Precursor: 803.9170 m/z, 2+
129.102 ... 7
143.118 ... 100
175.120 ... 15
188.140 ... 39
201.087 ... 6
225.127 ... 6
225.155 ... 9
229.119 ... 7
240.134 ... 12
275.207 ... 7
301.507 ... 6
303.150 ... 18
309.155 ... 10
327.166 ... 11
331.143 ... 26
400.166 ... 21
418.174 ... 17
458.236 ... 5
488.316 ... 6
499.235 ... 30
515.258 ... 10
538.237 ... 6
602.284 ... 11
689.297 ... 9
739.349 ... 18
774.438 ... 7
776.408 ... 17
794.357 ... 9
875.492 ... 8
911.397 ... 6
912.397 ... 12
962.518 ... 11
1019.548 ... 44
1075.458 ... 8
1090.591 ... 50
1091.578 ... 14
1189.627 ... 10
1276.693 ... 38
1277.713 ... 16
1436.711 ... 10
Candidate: [Carbamidomethyl]-LC[Carbamidomethyl]SVAGSTSAQNVKK 80%
Ion assignments: 143.118: a_1 | 1090.591: y_11 | 1019.548: y_10 | 1276.693: y_13 | 499.235: b_4-H2O | 331.143: b_2 | 400.166: b_3-H2O | 303.150: a_2 | 418.174: b_3 | 962.518: y_9 | 1436.711: y_14 | 875.492: y_8 | 774.438: y_7 | 129.102: y_1-H2O | 275.207: y_2 | 488.316: y_4

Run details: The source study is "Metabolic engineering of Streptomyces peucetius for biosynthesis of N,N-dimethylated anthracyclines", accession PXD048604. Sample origin: Streptomyces peucetius subsp. caesius. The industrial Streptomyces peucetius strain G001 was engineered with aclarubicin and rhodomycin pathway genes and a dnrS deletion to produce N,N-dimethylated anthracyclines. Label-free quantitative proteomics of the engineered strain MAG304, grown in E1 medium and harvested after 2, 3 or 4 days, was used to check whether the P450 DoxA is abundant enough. Protease: trypsin. MS instrument: Q Exactive HF | fragmentation: HCD.